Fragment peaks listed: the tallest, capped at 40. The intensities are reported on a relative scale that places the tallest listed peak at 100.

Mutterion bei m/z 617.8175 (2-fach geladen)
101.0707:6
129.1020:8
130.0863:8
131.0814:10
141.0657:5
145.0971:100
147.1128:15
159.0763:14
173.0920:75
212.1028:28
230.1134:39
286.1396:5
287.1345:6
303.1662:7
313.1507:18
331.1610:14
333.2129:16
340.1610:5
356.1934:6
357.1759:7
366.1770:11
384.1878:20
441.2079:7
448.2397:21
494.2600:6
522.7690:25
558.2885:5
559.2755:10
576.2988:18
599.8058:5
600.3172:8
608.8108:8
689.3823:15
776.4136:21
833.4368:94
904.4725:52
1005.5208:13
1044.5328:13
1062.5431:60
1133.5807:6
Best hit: TAGTAGSIQDSVK
Match probability: 0.99
Other possibilities: nothing close
Explained intensity: 95%
Measured neutral mass: 1233.620 Da
Order taken from the database: S11-V12
Annotated peaks:
- 101.0707: Imm-Q
- 129.1020: y_1-H2O
- 130.0863: y_1-NH3
- 131.0814: internal GT-CO
- 141.0657: internal GT-H2O
- 145.0971: a_2
- 147.1128: y_1
- 159.0763: internal GT
- 173.0920: b_2
- 212.1028: b_3-H2O
- 230.1134: b_3
- 287.1345: internal GTAG
- 303.1662: a_4
- 313.1507: b_4-H2O
- 331.1610: b_4
- 333.2129: y_3
- 357.1759: internal IQD
- 384.1878: b_5-H2O
- 441.2079: b_6-H2O
- 448.2397: y_4
- 494.2600: y_10-H2O 2+
- 522.7690: y_11-H2O 2+
- 558.2885: y_5-H2O
- 559.2755: y_5-NH3
- 576.2988: y_5
- 608.8108: precursor-H2O 2+
- 689.3823: y_6
- 776.4136: y_7
- 833.4368: y_8
- 904.4725: y_9
- 1005.5208: y_10
- 1044.5328: y_11-H2O
- 1062.5431: y_11
- 1133.5807: y_12

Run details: Sample: Drosophila melanogaster. Peptides were generated by digestion with trypsin. Instrument and fragmentation method: Q Exactive HF, HCD.